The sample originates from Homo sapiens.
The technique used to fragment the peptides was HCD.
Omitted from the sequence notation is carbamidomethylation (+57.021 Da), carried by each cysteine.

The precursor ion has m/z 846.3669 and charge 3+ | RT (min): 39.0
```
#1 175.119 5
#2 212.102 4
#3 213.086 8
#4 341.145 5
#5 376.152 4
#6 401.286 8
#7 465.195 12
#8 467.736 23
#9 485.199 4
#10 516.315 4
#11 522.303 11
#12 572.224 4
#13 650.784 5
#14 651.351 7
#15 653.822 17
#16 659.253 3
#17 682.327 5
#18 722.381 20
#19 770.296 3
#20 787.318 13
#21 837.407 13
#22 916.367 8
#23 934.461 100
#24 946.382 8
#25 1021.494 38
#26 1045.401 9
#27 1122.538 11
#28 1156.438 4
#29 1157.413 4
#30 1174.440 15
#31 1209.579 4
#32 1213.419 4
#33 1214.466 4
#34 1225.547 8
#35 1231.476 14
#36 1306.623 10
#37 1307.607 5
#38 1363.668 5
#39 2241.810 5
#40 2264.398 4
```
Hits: {"PNEGSSSQEEEGPSTSPDAESLFR": "99%"}
Modifications: none; Monoisotopic mass: 2536.0837 Da; Explained intensity: 84%; Bonds covered: 19 of 23; Protein match: Melanoma-associated antigen 4 (MAGEA4, P43358); Species: Homo sapiens; Order not shown by the fragments: P1-N2, G4-S5, S21-F23
Peak labels:
* 175.119 = y1
* 212.102 = b2
* 213.086 = internal PD
* 341.145 = b3
* 467.736 = y8++
* 485.199 = b5
* 522.303 = y4
* 572.224 = b6
* 651.351 = y5
* 653.822 = y12++
* 659.253 = b7
* 682.327 = y13++
* 722.381 = y6
* 770.296 = b8-NH3
* 787.318 = b8
* 837.407 = y7
* 916.367 = b9
* 934.461 = y8
* 1021.494 = y9
* 1045.401 = b10
* 1122.538 = y10
* 1156.438 = b11-H2O
* 1157.413 = b11-NH3
* 1174.440 = b11
* 1209.579 = y11
* 1231.476 = b12
* 1306.623 = y12
* 1363.668 = y13